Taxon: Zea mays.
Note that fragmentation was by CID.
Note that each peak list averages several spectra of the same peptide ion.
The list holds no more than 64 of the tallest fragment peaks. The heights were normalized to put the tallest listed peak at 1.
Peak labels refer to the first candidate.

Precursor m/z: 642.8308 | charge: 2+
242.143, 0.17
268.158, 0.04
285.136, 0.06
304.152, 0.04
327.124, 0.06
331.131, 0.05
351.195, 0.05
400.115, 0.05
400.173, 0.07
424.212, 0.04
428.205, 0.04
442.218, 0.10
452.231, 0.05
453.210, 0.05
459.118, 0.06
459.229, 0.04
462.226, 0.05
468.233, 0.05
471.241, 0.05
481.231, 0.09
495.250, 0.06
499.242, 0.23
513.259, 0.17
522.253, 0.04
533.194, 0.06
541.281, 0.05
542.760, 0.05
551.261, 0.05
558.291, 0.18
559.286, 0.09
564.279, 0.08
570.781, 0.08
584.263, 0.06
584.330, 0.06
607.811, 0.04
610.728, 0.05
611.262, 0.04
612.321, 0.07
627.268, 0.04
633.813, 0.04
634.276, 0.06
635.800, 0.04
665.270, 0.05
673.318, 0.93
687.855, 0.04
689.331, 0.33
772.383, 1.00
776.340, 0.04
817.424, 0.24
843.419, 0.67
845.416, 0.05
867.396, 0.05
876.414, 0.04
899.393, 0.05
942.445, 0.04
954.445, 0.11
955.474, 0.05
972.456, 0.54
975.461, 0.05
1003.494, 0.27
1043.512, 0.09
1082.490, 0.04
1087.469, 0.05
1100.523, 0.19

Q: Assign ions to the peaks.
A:
- y(6), 558.291
- y(7), 673.318
- y(8), 772.383
- y(9), 843.419
- y(10), 972.456
- y(11), 1043.512
- y(11)++, 522.253
- y(12), 1100.523
- b(3), 242.143
- b(5), 442.218
- b(6), 513.259
- b(7), 612.321
- b(11), 942.445
- y(10)-H2O, 954.445
- y(12)-H2O, 1082.490
- b(5)-H2O, 424.212
- b(6)-H2O, 495.250
- a(7), 584.330
- prec-H2O++, 633.813
- y(6) 13C, 559.286

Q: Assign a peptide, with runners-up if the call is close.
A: {"AIGAEAVN(+0.98)GASAPR": "confident"}